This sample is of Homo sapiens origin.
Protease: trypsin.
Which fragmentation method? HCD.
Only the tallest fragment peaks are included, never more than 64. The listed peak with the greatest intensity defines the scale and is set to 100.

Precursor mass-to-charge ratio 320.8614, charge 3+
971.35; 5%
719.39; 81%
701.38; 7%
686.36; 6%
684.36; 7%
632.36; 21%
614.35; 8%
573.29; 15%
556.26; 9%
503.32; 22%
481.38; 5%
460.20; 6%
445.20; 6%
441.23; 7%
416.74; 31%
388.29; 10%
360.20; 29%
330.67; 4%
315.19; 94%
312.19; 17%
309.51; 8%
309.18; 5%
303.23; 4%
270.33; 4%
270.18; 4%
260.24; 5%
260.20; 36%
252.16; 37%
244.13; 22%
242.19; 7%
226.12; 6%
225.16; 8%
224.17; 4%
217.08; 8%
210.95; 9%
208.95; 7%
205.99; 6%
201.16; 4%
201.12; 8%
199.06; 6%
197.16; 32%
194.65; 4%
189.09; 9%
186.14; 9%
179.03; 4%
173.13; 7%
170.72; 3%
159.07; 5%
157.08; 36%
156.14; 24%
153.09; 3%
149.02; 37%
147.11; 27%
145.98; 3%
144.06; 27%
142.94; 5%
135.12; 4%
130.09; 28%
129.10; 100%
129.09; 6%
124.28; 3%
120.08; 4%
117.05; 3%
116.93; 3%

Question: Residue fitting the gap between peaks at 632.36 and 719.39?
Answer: A gap of 87.03 fits serine (S), residue mass 87.03.

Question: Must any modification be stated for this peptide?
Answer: No.

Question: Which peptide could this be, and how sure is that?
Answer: {"KISEDKLK": "99%"}

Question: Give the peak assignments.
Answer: y1-H2O at 129.10, y1-NH3 at 130.09, y1 at 147.11, internal-IS-CO at 173.13, y3-NH3 2+ at 186.14, internal-SE-CO at 189.09, y3 2+ at 194.65, internal-IS at 201.12, internal-SE at 217.08, b2-H2O at 224.17, b2-NH3 at 225.16, b2 at 242.19, internal-DK at 244.13, y4 2+ at 252.16, y2 at 260.20, b3-NH3 at 312.19, precursor-NH3 3+ at 315.19, y6 2+ at 360.20, y3 at 388.29, y7 2+ at 416.74, b4-NH3 at 441.23, internal-SEDK at 460.20, y4 at 503.32, b5-NH3 at 556.26, b5 at 573.29, y5-H2O at 614.35, y5 at 632.36, b6-NH3 at 684.36, b6 at 701.38, y6 at 719.39

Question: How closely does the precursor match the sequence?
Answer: Since the calculated m/z is 320.8623, the error works out to -2.9 ppm.

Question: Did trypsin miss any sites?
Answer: The missed-cleavage count is 2, with no cut after K1 and K6.

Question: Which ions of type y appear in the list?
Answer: y1, y2, y3, y4, y5, y6 and y7.

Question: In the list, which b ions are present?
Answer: b2, b5 and b6.